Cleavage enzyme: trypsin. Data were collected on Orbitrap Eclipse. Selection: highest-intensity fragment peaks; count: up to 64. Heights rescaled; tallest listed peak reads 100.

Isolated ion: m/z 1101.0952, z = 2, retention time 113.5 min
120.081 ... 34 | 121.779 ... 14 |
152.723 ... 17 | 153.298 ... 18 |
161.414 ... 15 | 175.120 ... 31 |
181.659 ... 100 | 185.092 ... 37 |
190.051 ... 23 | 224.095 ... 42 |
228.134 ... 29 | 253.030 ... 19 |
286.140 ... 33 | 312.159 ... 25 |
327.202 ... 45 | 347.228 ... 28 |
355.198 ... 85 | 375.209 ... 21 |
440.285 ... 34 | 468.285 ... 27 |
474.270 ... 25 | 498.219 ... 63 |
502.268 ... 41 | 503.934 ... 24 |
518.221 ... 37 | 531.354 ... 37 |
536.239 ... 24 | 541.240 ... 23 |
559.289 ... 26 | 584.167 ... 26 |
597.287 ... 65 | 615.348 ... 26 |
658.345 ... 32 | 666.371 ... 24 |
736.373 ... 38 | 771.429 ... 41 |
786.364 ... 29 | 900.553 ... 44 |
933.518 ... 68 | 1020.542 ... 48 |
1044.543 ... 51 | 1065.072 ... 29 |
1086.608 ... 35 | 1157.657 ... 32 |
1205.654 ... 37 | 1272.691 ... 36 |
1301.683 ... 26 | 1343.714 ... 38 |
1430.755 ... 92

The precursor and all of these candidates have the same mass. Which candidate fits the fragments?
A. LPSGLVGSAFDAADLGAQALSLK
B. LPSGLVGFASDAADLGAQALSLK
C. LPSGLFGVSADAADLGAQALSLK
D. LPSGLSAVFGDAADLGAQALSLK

LPSGLFGVSADAADLGAQALSLK, option C. Matched b and y fragment ions: 9 for A, 11 for B, 13 for C and 9 for D.

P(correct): 99%
Labelled peaks: immonium F at 120.081, int(DLG) at 286.140, a4 at 327.202, y3 at 347.228, b4 at 355.198, a5 at 440.285, b5 at 468.285, int(PSGLF) at 502.268, y5 at 531.354, int(PSGLFG) at 559.289, b6 at 615.348, b8 at 771.429, y9 at 900.553, b11 at 1044.543, y11 at 1086.608, y12 at 1157.657, y13 at 1272.691, y14 at 1343.714, y15 at 1430.755